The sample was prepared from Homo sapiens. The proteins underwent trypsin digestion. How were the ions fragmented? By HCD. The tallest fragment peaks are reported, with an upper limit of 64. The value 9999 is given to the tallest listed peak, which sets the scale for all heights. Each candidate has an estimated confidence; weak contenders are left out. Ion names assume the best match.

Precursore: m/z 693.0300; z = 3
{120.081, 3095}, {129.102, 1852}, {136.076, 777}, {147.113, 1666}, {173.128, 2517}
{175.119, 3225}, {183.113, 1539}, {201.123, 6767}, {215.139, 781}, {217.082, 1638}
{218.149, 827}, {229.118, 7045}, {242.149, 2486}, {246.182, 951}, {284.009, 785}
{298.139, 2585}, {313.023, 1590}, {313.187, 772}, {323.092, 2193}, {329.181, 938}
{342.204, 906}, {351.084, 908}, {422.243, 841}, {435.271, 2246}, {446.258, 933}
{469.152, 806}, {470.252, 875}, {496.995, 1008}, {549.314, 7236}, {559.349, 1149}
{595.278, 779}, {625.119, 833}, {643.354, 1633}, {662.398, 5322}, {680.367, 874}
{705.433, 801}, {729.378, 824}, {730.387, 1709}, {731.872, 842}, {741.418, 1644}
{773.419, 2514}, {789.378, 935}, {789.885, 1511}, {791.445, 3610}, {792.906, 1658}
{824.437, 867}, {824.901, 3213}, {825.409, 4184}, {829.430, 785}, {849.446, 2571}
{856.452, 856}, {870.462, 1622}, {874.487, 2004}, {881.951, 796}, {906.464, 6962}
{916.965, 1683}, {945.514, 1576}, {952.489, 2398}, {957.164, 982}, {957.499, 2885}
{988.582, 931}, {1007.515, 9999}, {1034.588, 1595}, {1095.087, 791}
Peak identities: immonium F 120.081; y1 175.119; a2 201.123; int TL 215.139; int DT 217.082; b2 229.118; int Q[Deamidated]AK 329.181; b3 342.204; y3 435.271; b9-H2O^2 470.252; y4 549.314; y5 662.398; b7 741.418; y6-H2O 773.419; y6 791.445; b8 856.452; y7 906.464; b9 957.499; y8 1007.515
Suggested sequence: VELQ[Deamidated]AKADTLTDEINFLR (99%)
Modified residues: deamidation on Q4
Chemical formula: C91H149N23O32
Precursor error: -2.8 ppm
Stretches of unproven order: V1-E2, Q4-A7, F16-L17